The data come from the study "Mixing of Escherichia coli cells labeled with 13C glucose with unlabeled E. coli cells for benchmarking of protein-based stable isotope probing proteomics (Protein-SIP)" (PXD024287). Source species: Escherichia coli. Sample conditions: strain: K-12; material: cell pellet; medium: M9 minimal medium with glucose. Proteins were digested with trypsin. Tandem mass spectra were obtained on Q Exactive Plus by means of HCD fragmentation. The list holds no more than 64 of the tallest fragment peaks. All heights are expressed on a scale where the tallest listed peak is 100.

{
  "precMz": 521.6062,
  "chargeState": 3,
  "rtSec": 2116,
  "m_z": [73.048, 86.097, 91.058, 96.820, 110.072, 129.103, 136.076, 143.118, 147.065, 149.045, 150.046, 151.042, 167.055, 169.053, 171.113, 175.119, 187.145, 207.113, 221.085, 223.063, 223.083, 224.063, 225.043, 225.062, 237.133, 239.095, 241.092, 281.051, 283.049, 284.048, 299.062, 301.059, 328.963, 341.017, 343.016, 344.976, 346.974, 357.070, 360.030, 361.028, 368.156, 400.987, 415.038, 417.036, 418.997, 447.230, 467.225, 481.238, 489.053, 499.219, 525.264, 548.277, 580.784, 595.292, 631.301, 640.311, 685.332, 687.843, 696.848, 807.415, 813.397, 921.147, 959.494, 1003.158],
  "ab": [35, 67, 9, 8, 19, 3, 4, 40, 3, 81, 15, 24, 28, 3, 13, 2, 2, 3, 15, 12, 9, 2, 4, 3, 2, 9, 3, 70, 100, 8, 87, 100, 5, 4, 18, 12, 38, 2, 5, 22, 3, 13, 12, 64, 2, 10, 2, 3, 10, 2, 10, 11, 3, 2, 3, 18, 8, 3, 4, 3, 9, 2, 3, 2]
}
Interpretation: GLITEHVQHTGSQR - 0.99
Mods: none
Calculated mass: 1561.7961 Da
Explained intensity: 21%
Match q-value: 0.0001
From protein: Glutamate synthase [NADPH] large chain (gltB, P09831)
Position in protein: 1429-1442
Organism: Escherichia coli
Order taken from the database: G1-L2, T4-E5, H6-V7, G11-Q13
Assigned peaks: y1 +R 175.119, y4 +GSQ 447.230, y5 +T 548.277, y6 +H 685.332, y7 +Q 813.397, y9^2+ +HV 525.264, y11^2+ +TE 640.311, y12^2+ +I 696.848, b2 +GL 171.113, y10-18^2+ 580.784, y11-18^2+ 631.301, y12-18^2+ 687.843, a2 143.118, TEH internal 368.156, TEHV internal 467.225, ITEH internal 481.238, Imm-L/I 86.097, Imm-H 110.072